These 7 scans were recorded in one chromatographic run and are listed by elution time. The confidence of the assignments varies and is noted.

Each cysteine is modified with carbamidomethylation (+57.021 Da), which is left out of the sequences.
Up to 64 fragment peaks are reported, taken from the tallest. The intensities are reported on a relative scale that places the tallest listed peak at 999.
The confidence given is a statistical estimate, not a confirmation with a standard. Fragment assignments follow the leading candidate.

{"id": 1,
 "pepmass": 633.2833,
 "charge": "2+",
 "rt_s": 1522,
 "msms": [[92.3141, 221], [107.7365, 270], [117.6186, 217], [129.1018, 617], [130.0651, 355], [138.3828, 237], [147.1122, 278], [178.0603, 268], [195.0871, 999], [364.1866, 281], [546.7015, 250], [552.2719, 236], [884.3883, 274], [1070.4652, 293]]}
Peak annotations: 147.1122 y1; 884.3883 y7; 1070.4652 y9; 195.0871 b2; 129.1018 y1-H2O
Peptide call: GHSVDYDSWAK isolated at M+1
Estimated confidence: 85%
Runners-up: something else [15%]
Monoisotopic mass: 1263.5520 Da; Intensity explained: 51%; Cleavages seen: 3 of 10; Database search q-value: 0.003; Measured neutral mass: 1264.552 Da (M+1 peak)

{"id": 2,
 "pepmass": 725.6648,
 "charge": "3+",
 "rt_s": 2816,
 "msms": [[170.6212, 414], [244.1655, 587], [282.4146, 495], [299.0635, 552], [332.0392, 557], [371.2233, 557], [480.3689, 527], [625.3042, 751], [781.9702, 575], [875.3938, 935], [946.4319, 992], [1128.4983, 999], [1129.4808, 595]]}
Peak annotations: 244.1655 y2; 625.3042 y5; 875.3938 y7; 946.4319 y8; 1128.4983 b10
Peptide call: EKYGAATEYDVASYAM(+15.99)YPK isolated at M+2
Estimated confidence: 90%
Monoisotopic mass: 2171.9721 Da; Intensity explained: 50%; Cleavages seen: 5 of 18; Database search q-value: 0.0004; Measured neutral mass: 2173.973 Da (M+2 peak)

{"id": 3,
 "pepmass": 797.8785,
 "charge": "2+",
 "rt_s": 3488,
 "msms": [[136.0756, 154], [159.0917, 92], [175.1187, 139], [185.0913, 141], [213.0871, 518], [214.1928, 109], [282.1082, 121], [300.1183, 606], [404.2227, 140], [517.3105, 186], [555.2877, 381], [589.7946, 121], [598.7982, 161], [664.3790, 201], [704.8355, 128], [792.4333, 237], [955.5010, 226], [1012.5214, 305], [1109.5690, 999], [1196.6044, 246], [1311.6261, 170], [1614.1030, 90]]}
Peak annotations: 175.1187 y1; 404.2227 y3; 517.3105 y4; 664.3790 y5; 792.4333 y6; 955.5010 y7; 1012.5214 y8; 1109.5690 y9; 555.2877 y9 2+; 1196.6044 y10; 598.7982 y10 2+; 1311.6261 y11; 704.8355 y12 2+; 589.7946 y10-H2O 2+; 185.0913 int(SP); 213.0871 int(PD); 282.1082 int(PDS-H2O); 300.1183 int(PDS); 136.0756 immonium Y
Peptide call: DAPDSPGYQFLQTR
Estimated confidence: 99%
Monoisotopic mass: 1593.7423 Da; Intensity explained: 95%; Cleavages seen: 11 of 13; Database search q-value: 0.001; Measured neutral mass: 1593.742 Da

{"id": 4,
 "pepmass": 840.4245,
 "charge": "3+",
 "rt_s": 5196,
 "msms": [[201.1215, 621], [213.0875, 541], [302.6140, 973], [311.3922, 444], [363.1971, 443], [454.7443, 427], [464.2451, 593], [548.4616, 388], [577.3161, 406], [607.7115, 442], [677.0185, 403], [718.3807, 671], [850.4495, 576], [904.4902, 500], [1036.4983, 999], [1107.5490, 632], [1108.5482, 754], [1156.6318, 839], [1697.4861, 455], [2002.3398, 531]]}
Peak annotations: 363.1971 y3; 464.2451 y4; 850.4495 y7; 1036.4983 y9; 1107.5490 y10; 1108.5482 y10 isotope
Peptide call: SVNFSELTALYSVADACLLTSTR isolated at M+1
Estimated confidence: 60%
Runners-up: something else [40%]
Measured neutral mass: 2518.252 Da (M+1 peak)

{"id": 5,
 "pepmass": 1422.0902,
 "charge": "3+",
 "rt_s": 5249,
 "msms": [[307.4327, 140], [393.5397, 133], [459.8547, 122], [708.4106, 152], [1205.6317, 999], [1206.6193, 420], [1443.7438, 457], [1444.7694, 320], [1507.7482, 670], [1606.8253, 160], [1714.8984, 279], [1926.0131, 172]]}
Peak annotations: 708.4106 y6; 1507.7482 y14; 1606.8253 y15; 1205.6317 b11; 1714.8984 b16
Peptide call: RVLYAATMLADPGILEPIFNVEIQVPEQAM(+15.99)GGIYGVLTR isolated at M+3
Estimated confidence: 55%
Runners-up: something else [45%]
Measured neutral mass: 4263.249 Da (M+3 peak)

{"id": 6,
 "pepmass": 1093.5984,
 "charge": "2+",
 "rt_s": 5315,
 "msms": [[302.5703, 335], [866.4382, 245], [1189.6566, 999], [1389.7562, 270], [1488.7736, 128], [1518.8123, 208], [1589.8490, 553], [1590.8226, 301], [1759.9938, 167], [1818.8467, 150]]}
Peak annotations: 866.4382 y8; 1189.6566 y11; 1389.7562 y13; 1518.8123 y14; 1589.8490 y15
Peptide call: ASPVAGIAESLPLLFTAVSEGR isolated at M+1
Estimated confidence: 90%
Monoisotopic mass: 2184.1790 Da; Intensity explained: 68%; Cleavages seen: 5 of 21; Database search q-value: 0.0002; Measured neutral mass: 2185.182 Da (M+1 peak)

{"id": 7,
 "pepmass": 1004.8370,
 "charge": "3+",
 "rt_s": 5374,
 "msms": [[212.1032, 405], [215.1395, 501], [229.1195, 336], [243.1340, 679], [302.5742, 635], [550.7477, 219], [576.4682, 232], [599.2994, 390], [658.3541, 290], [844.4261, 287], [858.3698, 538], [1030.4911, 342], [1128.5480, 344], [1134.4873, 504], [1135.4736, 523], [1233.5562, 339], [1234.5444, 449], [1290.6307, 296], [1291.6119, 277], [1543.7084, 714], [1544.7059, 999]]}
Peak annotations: 658.3541 y6; 844.4261 y8; 1030.4911 y10; 1290.6307 y12; 1128.5480 y21 2+; 229.1195 b2
Peptide call: LDPTESINNMGTLVVHFLDAADLPSADR isolated at M+1
Estimated confidence: 60%
Runners-up: something else [40%]
Measured neutral mass: 3011.489 Da (M+1 peak)

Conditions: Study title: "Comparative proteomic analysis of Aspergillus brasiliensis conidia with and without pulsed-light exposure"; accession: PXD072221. Taxonomy: Aspergillus brasiliensis CBS 101740. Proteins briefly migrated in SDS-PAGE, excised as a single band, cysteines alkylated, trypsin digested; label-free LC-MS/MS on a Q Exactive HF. The sample: strain: CBS 101740; material: conidia; treatment: untreated control; dose: 0 J/cm2. Peptides were generated by digestion with trypsin. Spectrometer: Q Exactive HF.